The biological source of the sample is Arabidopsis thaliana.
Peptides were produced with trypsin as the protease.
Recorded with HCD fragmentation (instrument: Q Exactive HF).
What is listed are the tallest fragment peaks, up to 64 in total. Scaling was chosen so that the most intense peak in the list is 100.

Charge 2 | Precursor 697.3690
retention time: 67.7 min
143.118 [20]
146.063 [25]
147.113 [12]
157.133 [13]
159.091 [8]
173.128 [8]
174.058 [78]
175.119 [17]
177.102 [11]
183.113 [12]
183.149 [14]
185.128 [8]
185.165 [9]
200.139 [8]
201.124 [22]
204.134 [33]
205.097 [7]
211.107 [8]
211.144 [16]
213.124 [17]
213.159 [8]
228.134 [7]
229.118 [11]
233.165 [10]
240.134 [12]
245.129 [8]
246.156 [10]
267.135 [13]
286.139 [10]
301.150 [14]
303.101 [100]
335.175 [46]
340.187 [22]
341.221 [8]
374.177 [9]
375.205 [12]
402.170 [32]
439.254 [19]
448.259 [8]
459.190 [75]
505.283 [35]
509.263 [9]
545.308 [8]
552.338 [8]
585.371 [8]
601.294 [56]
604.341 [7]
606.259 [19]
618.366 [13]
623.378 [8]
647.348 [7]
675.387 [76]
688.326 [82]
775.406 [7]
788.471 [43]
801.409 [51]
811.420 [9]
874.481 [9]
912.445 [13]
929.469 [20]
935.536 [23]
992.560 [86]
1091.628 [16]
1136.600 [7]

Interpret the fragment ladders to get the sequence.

The precursor ion at m/z 697.3690 carries charge 2+, so its neutral mass is 1392.723 Da.

For the y series, read from the C-terminus and start from water plus a proton (19.018):
y1 147.113: +128.095 = K
y2 204.134: +57.021 = G
y3 335.175: +131.041 = M
y4 448.259: +113.084 = L/I
y5 505.283: +57.024 = G
y6 618.366: +113.083 = L/I
y7 675.387: +57.021 = G
y8 788.471: +113.084 = L/I
y9 935.536: +147.065 = F
y10 992.560: +57.024 = G
y11 1091.628: +99.068 = V
The whole peptide (MH+) lies 302.10 above the last y ion, matching an unassigned stretch

Here is the b series, read from the N-terminus and starting from a proton (1.007):
b1 174.058: +173.051 = M with the terminal +42.01
b2 303.101: +129.043 = E
b3 402.170: +99.069 = V
b4 459.190: +57.020 = G
b5 606.259: +147.069 = F

The matched peptide is [+42.0106]-MEVGFLGLGIMGK, calculated mass 1392.715 Da. The ladders do not distinguish L from I.

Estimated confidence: 0.99
Fragment ions: y1 147.11 | y2 204.13 | y3 335.18 | y4 448.26 | y5 505.28 | y6 618.37 | y7 675.39 | y8 788.47 | y9 935.54 | y10 992.56 | y11 1091.63 | b1 174.06 | b2 303.10 | b3 402.17 | b4 459.19 | b5 606.26 | a1 146.06 | a3 374.18 | internal GF-CO 177.10 | internal EV-CO 201.12 | internal GF 205.10 | internal EV-H2O 211.11 | internal GLG 228.13 | internal EV 229.12 | internal EVG 286.14 | internal LGLG 341.22 | internal GFLG 375.21